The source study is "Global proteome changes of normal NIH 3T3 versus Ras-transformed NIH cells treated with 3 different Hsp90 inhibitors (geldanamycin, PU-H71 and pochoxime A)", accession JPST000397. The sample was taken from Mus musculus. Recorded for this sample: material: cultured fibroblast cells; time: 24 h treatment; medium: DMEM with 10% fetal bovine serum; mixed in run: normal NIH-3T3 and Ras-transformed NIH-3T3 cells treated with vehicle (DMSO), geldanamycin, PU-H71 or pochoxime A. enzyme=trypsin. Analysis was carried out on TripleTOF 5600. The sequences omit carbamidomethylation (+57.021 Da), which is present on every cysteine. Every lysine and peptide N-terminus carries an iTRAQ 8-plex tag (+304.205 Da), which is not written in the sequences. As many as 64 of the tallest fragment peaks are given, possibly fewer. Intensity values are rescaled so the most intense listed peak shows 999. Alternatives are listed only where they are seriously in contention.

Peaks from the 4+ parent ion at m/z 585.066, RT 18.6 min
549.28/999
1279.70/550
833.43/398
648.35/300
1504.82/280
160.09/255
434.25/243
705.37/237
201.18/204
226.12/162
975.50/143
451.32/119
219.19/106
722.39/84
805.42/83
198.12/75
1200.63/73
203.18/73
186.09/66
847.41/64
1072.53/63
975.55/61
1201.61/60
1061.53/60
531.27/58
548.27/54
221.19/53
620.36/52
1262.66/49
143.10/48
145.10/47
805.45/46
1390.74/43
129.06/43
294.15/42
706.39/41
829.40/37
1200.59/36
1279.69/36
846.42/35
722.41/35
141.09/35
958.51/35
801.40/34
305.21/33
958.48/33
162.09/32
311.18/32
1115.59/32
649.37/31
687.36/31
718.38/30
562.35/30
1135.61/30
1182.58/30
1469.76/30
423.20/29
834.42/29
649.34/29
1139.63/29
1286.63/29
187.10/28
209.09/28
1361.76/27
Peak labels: 451.32 [y1+], 1279.70 [y8+], 1504.82 [y10+], 434.25 [b1+], 549.28 [b2+], 648.35 [b3+], 705.37 [b4+], 833.43 [b5+], 562.35 [y2-NH3+], 1262.66 [y8-NH3+], 1390.74 [y9-NH3+], 531.27 [b2-H2O+], 687.36 [b4-H2O+], 620.36 [a3+], 186.09 [GQ internal], 226.12 [QP internal], 311.18 [PGR internal]
Possible peptides:
#1 EDVGQPQPGRENFQK (confidence 99%)
PTMs: only the fixed ones | Monoisotopic mass: 2336.2334 Da | Explained intensity: 59% | Cleavages seen: 7 of 14 | Source protein: Transgelin-2 (Tagln2, Q9WVA4) | Protein positions: 40-54 | Species: Mus musculus | Order not shown by the fragments: P6-Q7, P8-Q14